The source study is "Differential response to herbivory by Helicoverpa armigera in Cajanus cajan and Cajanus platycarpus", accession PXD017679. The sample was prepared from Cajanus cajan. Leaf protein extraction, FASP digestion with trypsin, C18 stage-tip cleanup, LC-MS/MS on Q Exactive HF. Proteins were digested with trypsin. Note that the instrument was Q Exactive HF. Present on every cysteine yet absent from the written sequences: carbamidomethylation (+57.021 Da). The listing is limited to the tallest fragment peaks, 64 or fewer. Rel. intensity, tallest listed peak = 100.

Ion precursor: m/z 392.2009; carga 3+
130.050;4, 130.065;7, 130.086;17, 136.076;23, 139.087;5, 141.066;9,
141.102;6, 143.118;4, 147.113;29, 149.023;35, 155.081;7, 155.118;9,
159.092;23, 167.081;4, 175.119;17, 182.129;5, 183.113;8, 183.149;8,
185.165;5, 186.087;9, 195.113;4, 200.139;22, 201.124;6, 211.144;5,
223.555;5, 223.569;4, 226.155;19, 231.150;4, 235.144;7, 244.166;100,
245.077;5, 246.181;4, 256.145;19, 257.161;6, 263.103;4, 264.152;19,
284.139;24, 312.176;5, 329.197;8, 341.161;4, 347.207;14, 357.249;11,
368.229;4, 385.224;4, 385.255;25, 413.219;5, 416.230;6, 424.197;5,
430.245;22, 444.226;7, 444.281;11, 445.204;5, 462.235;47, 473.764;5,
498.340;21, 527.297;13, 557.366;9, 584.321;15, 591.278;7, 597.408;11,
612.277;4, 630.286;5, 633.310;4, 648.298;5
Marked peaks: y1 = 147.113; y2 = 244.166; y3 = 430.245; y4 = 527.297; y4^2+ = 264.152; y5 = 584.321; b2 = 200.139; b3 = 347.207; b4 = 462.235; b5 = 591.278; b6 = 648.298; y1-17 = 130.086; y2-18 = 226.155; y3-17 = 413.219; b2-18 = 182.129; b2-17 = 183.113; b3-18 = 329.197; b4-18 = 444.226; b4-17 = 445.204; b6-18 = 630.286; GP internal = 155.081; DE internal = 245.077; PW-28 internal = 256.145; FD internal = 263.103; PW internal = 284.139; GPW internal = 341.161; immonium W = 159.092
Ranking: {"KAFDEGPWPK": "almost certain"}
Formula: C56H79N13O15; Calculated monoisotopic mass: 1173.5819 Da; Intensity explained: 59%; Backbone bonds with an ion: 8 of 9; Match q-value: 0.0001; Measured neutral mass: 1173.581 Da; Residues the ladder does not order: K1-A2